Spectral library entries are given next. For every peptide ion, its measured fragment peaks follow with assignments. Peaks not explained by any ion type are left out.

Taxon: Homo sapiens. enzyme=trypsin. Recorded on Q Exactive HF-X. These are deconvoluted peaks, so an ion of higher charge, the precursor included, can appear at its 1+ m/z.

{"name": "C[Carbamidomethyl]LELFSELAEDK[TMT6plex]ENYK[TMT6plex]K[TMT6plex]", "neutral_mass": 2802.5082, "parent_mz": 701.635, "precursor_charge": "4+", "mz_values": [246.1274, 2288.2805, 2141.2112, 230.1703, 1496.9437, 403.1647, 1812.0533, 274.1223, 1925.1368, 120.0808, 376.2758, 2401.3679, 215.1392, 133.0431, 2530.4092, 1741.0166, 243.1341, 1611.9761, 2512.3992, 2054.1809, 1010.6439, 136.0758, 102.0550, 346.1396, 1139.6921, 217.0820, 2271.2612, 2123.2000, 364.1505, 448.8029], "intensity_values": [100.00, 73.93, 68.65, 44.97, 42.68, 39.84, 36.04, 34.99, 31.81, 30.49, 23.89, 20.18, 17.31, 17.19, 14.11, 13.22, 13.02, 12.54, 11.33, 10.40, 8.42, 7.92, 6.09, 5.74, 5.24, 4.06, 3.86, 3.61, 2.97, 2.93], "label": ["a2", "y13", "y12", "tag ion", "y6", "b3", "y9", "b2", "y10", "imm F", "y1", "y14", "internal-LE-CO", "a1", "y15", "y8", "internal-LE", "y7", "y15-H2O", "y11", "y4", "imm Y", "imm E", "internal-FSE-H2O", "y5", "internal-SE", "y13-NH3", "y12-H2O", "internal-FSE", "y3²⁺"]}
Conf.: 99%

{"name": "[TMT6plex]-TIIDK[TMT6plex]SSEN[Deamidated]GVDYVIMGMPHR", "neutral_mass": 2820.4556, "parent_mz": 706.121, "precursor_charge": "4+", "mz_values": [1718.9218, 136.0757, 1881.9845, 1447.8047, 728.3323, 1504.8269, 597.2922, 841.4167, 230.1701, 175.1189, 409.2304, 1332.7784, 110.0712, 235.1189, 1981.0542, 392.2041, 1853.9875, 1603.8904, 1029.6713, 1203.7355, 1116.7050, 1575.9012, 672.4133, 1700.9128, 444.3011, 104.0527, 540.2710, 331.2177, 207.1240, 940.4840, 1953.0605, 158.0923, 1586.8621, 557.3851], "intensity_values": [100.00, 29.64, 29.54, 27.98, 26.86, 26.51, 24.67, 23.43, 16.64, 13.76, 9.76, 9.60, 8.65, 8.50, 8.47, 7.59, 6.82, 6.48, 5.78, 5.43, 5.38, 4.87, 4.85, 4.20, 3.95, 3.32, 2.87, 2.77, 2.58, 2.19, 2.06, 2.02, 2.02, 1.96], "label": ["b12", "imm Y", "b13", "b9", "y6", "b10", "y5", "y7", "tag ion", "y1", "y3", "b8", "imm H", "internal-PH", "b14", "y3-NH3", "a13", "b11", "b5", "b7", "b6", "a11", "b4", "b12-H2O", "b2", "imm M", "y4", "b1", "internal-PH-CO", "y8", "a14", "y1-NH3", "b11-NH3", "b3"]}
Conf.: 98%